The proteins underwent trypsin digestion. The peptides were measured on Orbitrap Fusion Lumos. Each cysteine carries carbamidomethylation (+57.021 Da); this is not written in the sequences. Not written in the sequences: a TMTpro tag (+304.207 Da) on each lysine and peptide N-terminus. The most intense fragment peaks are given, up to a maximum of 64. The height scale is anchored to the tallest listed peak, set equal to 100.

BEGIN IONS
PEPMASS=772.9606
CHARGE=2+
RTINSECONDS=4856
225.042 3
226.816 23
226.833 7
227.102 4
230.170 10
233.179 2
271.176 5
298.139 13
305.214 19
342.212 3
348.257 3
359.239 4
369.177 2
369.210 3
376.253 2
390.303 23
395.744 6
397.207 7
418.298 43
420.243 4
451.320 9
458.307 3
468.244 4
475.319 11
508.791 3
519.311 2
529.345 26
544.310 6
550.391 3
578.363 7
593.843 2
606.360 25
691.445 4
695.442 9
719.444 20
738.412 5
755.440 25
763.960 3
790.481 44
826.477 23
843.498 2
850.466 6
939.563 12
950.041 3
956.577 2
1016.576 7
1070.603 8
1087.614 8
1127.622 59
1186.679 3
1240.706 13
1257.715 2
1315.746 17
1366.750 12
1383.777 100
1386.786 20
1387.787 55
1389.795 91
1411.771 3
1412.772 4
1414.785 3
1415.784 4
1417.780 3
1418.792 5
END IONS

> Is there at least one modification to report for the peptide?
No modifications to list.

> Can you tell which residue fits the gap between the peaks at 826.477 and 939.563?
That is a gap of 113.086, so it matches leucine or isoleucine (L/I) (residue mass 113.084).

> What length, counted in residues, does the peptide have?
12 residues in total.

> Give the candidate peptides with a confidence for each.
IGMIAPEAVALR
Match probability: 0.99
Next best: -

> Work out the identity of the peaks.
  227.102 int PE
  271.176 y2-NH3
  298.139 int APE
  305.214 cleaved tag
  342.212 y3-NH3
  359.239 y3
  369.177 int APEA
  390.303 a1
  397.207 int PEAV
  418.298 b1
  458.307 y4
  468.244 int PEAVA
  475.319 b2
  529.345 y5
  578.363 a3
  606.360 b3
  691.445 a4
  719.444 b4
  738.412 y7-NH3
  755.440 y7
  763.960 precursor-H2O++
  790.481 b5
  826.477 y8
  939.563 y9
  1016.576 b7
  1070.603 y10
  1087.614 b8
  1127.622 y11
  1186.679 b9
  1257.715 b10

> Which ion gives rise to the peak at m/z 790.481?
m/z 790.481 is b5: the first 5 residues (IGMIA), charge 1+.